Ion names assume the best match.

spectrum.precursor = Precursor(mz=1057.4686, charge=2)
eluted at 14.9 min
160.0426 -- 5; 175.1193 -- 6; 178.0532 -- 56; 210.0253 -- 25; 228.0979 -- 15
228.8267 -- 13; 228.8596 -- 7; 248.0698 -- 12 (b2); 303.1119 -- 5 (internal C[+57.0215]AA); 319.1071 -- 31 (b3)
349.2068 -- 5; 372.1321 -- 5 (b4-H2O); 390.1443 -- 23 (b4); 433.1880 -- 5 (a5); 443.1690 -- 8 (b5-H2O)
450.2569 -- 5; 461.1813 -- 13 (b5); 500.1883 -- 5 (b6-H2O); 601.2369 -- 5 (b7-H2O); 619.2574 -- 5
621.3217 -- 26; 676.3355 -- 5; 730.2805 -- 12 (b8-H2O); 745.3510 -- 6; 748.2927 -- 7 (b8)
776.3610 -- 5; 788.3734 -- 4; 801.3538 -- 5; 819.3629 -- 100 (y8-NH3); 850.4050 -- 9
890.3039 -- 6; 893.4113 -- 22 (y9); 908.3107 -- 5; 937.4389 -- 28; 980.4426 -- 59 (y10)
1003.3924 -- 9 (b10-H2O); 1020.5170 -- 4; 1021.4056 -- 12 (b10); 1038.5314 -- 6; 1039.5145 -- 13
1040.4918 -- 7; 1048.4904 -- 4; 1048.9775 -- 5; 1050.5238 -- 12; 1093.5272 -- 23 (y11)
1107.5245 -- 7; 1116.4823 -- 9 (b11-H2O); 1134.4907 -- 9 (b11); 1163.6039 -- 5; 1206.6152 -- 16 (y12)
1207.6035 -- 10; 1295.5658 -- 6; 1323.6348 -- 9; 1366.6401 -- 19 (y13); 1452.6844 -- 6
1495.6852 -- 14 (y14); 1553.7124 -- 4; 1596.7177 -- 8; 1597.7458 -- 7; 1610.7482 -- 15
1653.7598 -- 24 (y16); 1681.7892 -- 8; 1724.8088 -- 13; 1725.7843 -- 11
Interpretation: SC[+57.0215]AAAGTEC[+57.0215]LISGWGNTKSSG - 0.99
PTMs: carbamidomethylation on C2 and carbamidomethylation on C9 | Molecular formula: C85H136N26O33S2 | Intensity explained: 53% | Bonds covered: 10 of 20 | From protein: Trypsin (P00761) | Protein positions: 116-136 | Taxon: Sus scrofa

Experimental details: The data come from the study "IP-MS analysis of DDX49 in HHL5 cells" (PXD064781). Derived from Homo sapiens. The study looks for proteins that bind the RNA helicase DDX49 in a cell model of fatty liver disease. Human hepatocyte HHL5 cells overexpressing Flag-tagged DDX49 were treated with oleic and palmitic acid for 24 hours, and DDX49 complexes were pulled down with anti-Flag beads and identified by LC-MS/MS. Sample details: strain: HHL5; material: hepatocyte cell line cells; treatment: oleic acid/palmitic acid; time: 24 h; extract: anti-Flag immunoprecipitation, SDS-PAGE lane. The proteins were cleaved with trypsin. Instrument and fragmentation method: Orbitrap Exploris 480, HCD.